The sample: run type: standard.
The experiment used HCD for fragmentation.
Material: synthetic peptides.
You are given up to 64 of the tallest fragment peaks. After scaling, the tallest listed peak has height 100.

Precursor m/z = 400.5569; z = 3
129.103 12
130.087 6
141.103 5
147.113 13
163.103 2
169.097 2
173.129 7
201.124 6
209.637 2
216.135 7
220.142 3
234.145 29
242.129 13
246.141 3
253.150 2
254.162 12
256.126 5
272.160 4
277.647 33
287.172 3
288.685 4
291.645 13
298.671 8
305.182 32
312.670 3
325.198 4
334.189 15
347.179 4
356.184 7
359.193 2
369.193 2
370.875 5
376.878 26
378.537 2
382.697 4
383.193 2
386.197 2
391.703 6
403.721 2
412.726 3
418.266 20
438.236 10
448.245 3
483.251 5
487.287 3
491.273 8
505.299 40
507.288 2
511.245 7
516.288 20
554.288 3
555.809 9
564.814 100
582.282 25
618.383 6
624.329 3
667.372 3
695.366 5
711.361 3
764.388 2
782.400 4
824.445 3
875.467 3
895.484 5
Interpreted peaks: 129.10 -> y1-H2O | 130.09 -> y1-NH3 | 141.10 -> a2 | 147.11 -> y1 | 163.10 -> b3^2 | 169.10 -> b2 | 201.12 -> y4-NH3^2 | 209.64 -> y4^2 | 216.14 -> y2-H2O | 234.15 -> y2 | 253.15 -> y5^2 | 254.16 -> int. PR | 272.16 -> int. SLA | 287.17 -> y3-H2O | 291.65 -> b5^2 | 305.18 -> y3 | 325.20 -> b3 | 359.19 -> int. SLAS | 376.88 -> y10^3 | 382.70 -> b7-H2O^2 | 383.19 -> b7-NH3^2 | 391.70 -> b7^2 | 418.27 -> y4 | 438.24 -> y8^2 | 448.25 -> b8^2 | 487.29 -> y5-H2O | 505.30 -> y5 | 511.25 -> int. PRPC[Carbamidomethyl] | 516.29 -> y9^2 | 554.29 -> a5 | 555.81 -> y10-H2O^2 | 564.81 -> y10^2 | 582.28 -> b5 | 618.38 -> y6 | 624.33 -> int. PRPC[Carbamidomethyl]L | 667.37 -> a6 | 695.37 -> b6 | 711.36 -> int. PRPC[Carbamidomethyl]LS | 764.39 -> b7-H2O | 782.40 -> b7 | 875.47 -> y8 | 895.48 -> b8
Top candidate: APRPC[Carbamidomethyl]LSLASK
Probability correct: 0.99
Next best: none close
Mods: carbamidomethylation on C5
Formula: C51H90N16O15S
Calculated monoisotopic mass: 1198.6492 Da
Observed mass: 1198.649 Da
Stretches of unproven order: P4-C5